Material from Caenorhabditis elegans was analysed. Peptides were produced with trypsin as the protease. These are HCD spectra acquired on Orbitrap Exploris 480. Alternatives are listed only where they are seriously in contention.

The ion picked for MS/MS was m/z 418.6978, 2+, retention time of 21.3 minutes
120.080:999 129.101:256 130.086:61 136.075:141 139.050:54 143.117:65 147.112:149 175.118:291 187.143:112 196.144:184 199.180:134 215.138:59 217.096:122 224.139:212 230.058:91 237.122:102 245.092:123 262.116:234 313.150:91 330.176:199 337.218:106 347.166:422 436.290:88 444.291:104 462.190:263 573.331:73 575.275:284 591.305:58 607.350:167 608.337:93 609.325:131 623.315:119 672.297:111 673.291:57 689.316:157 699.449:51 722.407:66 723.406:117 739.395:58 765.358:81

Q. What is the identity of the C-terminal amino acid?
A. Arginine, i.e. R.

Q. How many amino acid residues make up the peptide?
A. Residues: 7.

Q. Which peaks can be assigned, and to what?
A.
* 175.118 = y1
* 347.166 = y3
* 462.190 = y4
* 575.275 = y5
* 689.316 = y6
* 262.116 = b2
* 245.092 = b2-17
* 120.080 = imm F

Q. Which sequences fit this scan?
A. FNIDGDR
Confidence in the match: 0.99

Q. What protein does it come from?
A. Tyrosine-protein phosphatase non-receptor type ptp-2 (ptp-2, G5EC24), residues 192 to 198.